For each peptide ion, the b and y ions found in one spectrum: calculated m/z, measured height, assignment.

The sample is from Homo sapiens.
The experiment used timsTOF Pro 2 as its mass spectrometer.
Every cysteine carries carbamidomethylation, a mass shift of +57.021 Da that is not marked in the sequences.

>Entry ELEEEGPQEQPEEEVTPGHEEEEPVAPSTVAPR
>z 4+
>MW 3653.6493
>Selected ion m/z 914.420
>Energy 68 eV
   Ion m/z  rel. int.      label
--------------------------------
   727.410        999         y7
   630.357        564         y6
   798.447        487         y8
   543.325        476         y5
   343.209        388         y3
   994.568        385        y10
   442.277        322         y4
   364.208        295       y7++
   897.515        282         y9
   951.963        275      y18++
   784.336        207         b7
   272.172        192         y2
   824.402        189      y15++
   501.219        185         b4
   497.788        178      y10++
  1169.496        169        b10
   630.262        165         b5
   901.439        155      y17++
   272.166        145       y5++
   399.727        138       y8++
   372.177        124         b3
  1331.052        120      b23++
  1066.019        119      y20++
   243.134        115         b2
  1381.696        115        y13
   687.283         99         b6
  1243.588         99      y23++
  1307.617         95      y24++
  1429.112         95      b25++
  1266.530         88      b22++
  1484.694         88      y27++
  1752.745         86        b15
  1041.437         77         b9
  1706.769         77      y31++
  1130.540         75      y21++
  1464.631         74      b26++
  1001.497         72      y19++
  1653.676         70        b14
   912.395         68         b8
  1801.871         61        y17
  1195.061         56      y22++
  1902.919         52        y18
  1395.591         47        b12
  1123.611         45        y11
  1853.792         43        b16
  1137.488         40      b20++
  1252.653         40        y12
  1704.819         40        y16
  1510.738         16        y14
  1524.634         16        b13
  1950.845         16        b17

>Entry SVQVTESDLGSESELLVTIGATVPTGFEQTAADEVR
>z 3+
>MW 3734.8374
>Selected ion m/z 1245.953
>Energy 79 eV
   Ion m/z  rel. int.      label
--------------------------------
   644.325        999         b6
   274.187        940         y2
   315.166        797         b3
  1222.570        785        y11
   710.839        750      y13++
  1420.670        702        y13
   515.282        690         b5
   846.415        666      y16++
  1561.723        666        b15
   403.230        654         y3
   959.468        642         b9
   518.257        618         y4
   660.331        571         y6
   414.235        523         b4
   889.437        500         y8
  1252.648        500      y24++
   846.384        416         b8
  1748.845        333        y17
   761.379        285         y7
  1691.823        274        y16
  1874.923        178        b18
  1519.739        155        y14
  1448.639        131        b14

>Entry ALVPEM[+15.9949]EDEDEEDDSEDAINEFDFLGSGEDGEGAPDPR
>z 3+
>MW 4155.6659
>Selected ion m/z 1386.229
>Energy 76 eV
   Ion m/z  rel. int.      label
--------------------------------
   272.172        999         y2
   185.128        744         b2
   883.387        685      y17++
   612.310        627         y6
   555.289        617         y5
   798.374        548         y8
  1986.780        548      y36++
  1243.519        539        y13
  1262.541        441      y24++
   484.251        431         y4
  1503.671        431        y15
   284.197        421         b3
  1274.509        421        b11
  1937.245        411      y35++
   913.401        401         y9
  1765.766        372        y17
  1042.444        304        y10
  1894.809        304        y18
  1099.465        294        y11
  1518.579        284        b13
  1618.698        274        y16
   752.339        264      y15++
  1356.603        255        y14
   657.328        235         b6
  1186.497        206        y12
  1720.638        206        b15
  1964.707         88        b17

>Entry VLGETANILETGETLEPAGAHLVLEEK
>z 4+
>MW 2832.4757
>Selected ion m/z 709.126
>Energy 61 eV
   Ion m/z  rel. int.      label
--------------------------------
   498.280        999       y9++
   213.160        819         b2
   582.325        801      y11++
  1066.589        675        y10
   405.198        666         y3
   571.309        630         b6
  1040.562        612        b10
  1018.531        576      y19++
  1292.684        576        y12
   617.350        567         y5
  1163.642        567        y11
   685.352        558         b7
   867.493        549         y7
   518.282        522         y4
   276.155        504         y2
   270.181        468         b3
  1405.769        468        y13
  1506.816        459        y14
   399.224        414         b4
   434.250        243       y7++
   798.436        234         b8
   730.435        225         y6
   995.552        225         y9
   938.531        198         y8

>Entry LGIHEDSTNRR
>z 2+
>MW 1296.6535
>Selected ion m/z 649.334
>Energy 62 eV
   Ion m/z  rel. int.      label
--------------------------------
   752.357        999         b7
   877.412        867         y7
   175.119        829         y1
   633.343        820         y5
  1014.471        792         y8
   550.298        754         b5
   967.448        735         b9
   665.325        659         b6
   546.311        584         y4
   331.220        547         y2
   748.370        490         y6
   445.263        424         y3
   421.256        386         b4
  1184.577        264        y10
  1123.549        236        b10

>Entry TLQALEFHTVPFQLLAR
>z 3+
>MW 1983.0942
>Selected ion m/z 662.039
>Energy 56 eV
   Ion m/z  rel. int.      label
--------------------------------
   472.324        999         y4
   844.504        934         y7
   359.240        870         y3
   885.489        666      y15++
   821.459        638      y14++
   175.119        518         y1
   343.198        509         b3
   600.383        500         y5
  1044.620        481         y9
   414.235        462         b4
   943.572        296         y8
  1328.747        278        y11
   940.489        231         b8
  1181.679        222        y10
   747.451        204         y6
  1641.911        194        y14
  1457.790         92        y12

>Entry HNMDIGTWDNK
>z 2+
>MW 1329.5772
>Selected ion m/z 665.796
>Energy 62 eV
   Ion m/z  rel. int.      label
--------------------------------
   252.109        999         b2
   498.177        584         b4
   261.156        565         y2
   769.330        434         b7
   376.183        430         y3
  1079.483        419         y9
   383.150        400         b3
   663.310        342         y5
   668.282        342         b6
   720.331        319         y6
   562.262        269         y4
   611.261        227         b5
  1184.479        184        b10
   948.442        177         y8
  1070.436        173         b9
   955.409        138         b8
   833.415        135         y7
  1193.526         69        y10

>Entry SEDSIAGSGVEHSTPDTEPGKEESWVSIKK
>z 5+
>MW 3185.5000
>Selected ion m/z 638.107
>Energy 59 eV
   Ion m/z  rel. int.      label
--------------------------------
   275.208        999         y2
   532.225        698         b5
   475.324        607         y4
   419.141        590         b4
   217.082        511         b2
   553.298        494       y9++
   617.346        477      y10++
   760.472        443         y6
   332.109        437         b3
  1357.587        397        b14
   847.504        380         y7
   645.856        358      y11++
   694.383        352      y12++
   747.316        346         b8
   574.392        340         y5
   976.546        307         y8
  1105.589        295         y9
  1516.801        216        y13
  1290.705        159        y11
  1387.758        125        y12
  1829.928        119        y16
  1032.448        108        b11
   903.405         51        b10

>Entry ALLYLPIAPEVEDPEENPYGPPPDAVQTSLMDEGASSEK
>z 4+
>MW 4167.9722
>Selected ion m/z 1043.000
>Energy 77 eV
   Ion m/z  rel. int.      label
--------------------------------
   953.388        999         y9
   461.276        625         b4
   574.360        616         b5
   822.348        570         y8
   450.219        467         y4
  1153.504        355        y11
  1066.472        345        y10

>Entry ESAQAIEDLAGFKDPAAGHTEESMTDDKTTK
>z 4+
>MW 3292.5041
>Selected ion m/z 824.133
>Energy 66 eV
   Ion m/z  rel. int.      label
--------------------------------
   909.912        999      y17++
   707.357        938         y6
   790.349        918      y14++
   939.445        907         y8
  1283.092        764      y24++
   288.119        734         b3
   825.867        662      y15++
   349.208        622         y3
  1133.518        622      y21++
   217.082        591         b2
   470.226        591       y8++
   477.303        581         y4
  1105.008        571      y20++
   248.160        560         y2
   487.215        500         b5
  1169.037        500      y22++
  1026.477        469         y9
   967.426        459      y18++
  1134.524        459      b22++
  1155.520        428        y10
  1385.610        398        y12
   592.330        387         y5
  1522.669        367        y13
  1284.562        357        y11
   808.405        296         y7
  1579.690        275        y14
  1818.817        235        y17
   844.368        214         b8
  1650.728        204        y15
  1933.844        194        y18

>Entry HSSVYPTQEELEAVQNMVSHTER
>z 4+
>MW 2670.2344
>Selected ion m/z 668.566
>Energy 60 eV
   Ion m/z  rel. int.      label
--------------------------------
   574.262        999         b5
   629.300        606         y5
   542.268        536         y4
   312.130        484         b3
   225.098        435         b2
   411.199        421         b4
   386.685        341       b7++
   728.369        324         y6
   304.162        289         y2
   405.209        237         y3
  1200.579        216        y10
   671.315        202         b6
   636.312        195      y11++
   515.235        185       b9++
   772.362        185         b7
  1101.511        185         y9
   175.119        174         y1
   551.259        174       y9++
  1158.506        174        b10
   859.409        167         y7
   973.452        160         y8
  1271.590        157        b11
   950.447        150      y16++
  1271.616        129        y11
  1184.547        122      b21++
   900.421         80         b8
  1029.464         80         b9
  1642.785         77        y14
  1513.743         70        y13
  1400.633         31        b12
  1400.659         31        y12
  1471.670         31        b13
  1771.828         31        y15

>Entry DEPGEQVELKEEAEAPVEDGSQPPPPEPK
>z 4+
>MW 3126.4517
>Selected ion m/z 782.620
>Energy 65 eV
   Ion m/z  rel. int.      label
--------------------------------
   567.314        999         y5
   761.419        731         y7
   244.166        336         y2
   528.194        302         b5
   245.077        261         b2
   373.208        243         y3
   332.687        227       y6++
   664.366        218         y6
   381.213        200       y7++
   827.876        179      b15++
   692.317        173      b12++
   470.261        168         y4
   445.243        157       y8++
  1383.627        157        b12
   755.321        154         b7
   627.796        152      b11++
  1277.601        134        y12
   792.357        123      b14++
   889.478        123         y8
   399.151        120         b4
  1850.865        102        b17
   737.365         91      y14++
  1033.531         84        y10
   837.404         79      y16++
  1125.542         79        b10
  1376.669         79        y13
  1654.744         79        b15
   884.363         75         b8
   976.510         52         y9
   772.883         50      y15++
   997.447         25         b9
  1148.558         23        y11
  1236.611         23      y23++
  1254.585         20        b11
  1454.665         20        b13

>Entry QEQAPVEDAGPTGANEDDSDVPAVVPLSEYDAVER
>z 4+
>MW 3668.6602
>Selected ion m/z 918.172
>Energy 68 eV
   Ion m/z  rel. int.      label
--------------------------------
  1178.569        999        y10
   474.267        700         y4
   589.788        484      y10++
   653.325        419         b6
   457.204        392         b4
   386.167        349         b3
   772.901        315      y14++
  1544.796        274        y14
   968.432        253         y8
   554.257        236         b5
   881.400        219         y7
  1223.554        205        b12
   897.395        195         b8
   484.720        193       y8++
   175.119        190         y1
   441.204        190       y7++
   304.162        164         y2
   589.294        164         y5
   752.357        164         y6
  1025.453        154        b10
  1081.516        137         y9
   258.108        135         b2
  1351.612        128        b14
  1376.706        128        y12
  1643.864        128        y15
   639.322        120      y11++
   403.230        116         y3
  1280.575        111        b13
   541.262        104       y9++
   782.368        104         b7
  1195.553         96      y22++
  1351.625         79      y26++
  1277.637         77        y11
  1911.784         75        b19
  1465.655         58        b15
   724.375         53      y13++
  1447.743         24        y13

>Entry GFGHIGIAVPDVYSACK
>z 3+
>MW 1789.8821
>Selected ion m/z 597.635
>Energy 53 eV
   Ion m/z  rel. int.      label
--------------------------------
   753.404        999         b8
   307.143        766         y2
   399.178        667         b4
   569.283        654         b6
   939.424        609         y8
   628.276        497         y5
   842.371        448         y7
   512.262        426         b5
   470.216        345       y8++
   640.321        278      y12++
   727.344        273         y6
   682.367        237         b7
   465.213        202         y4
   852.473        193         b9
   378.181        139         y3
  1163.621        130        b12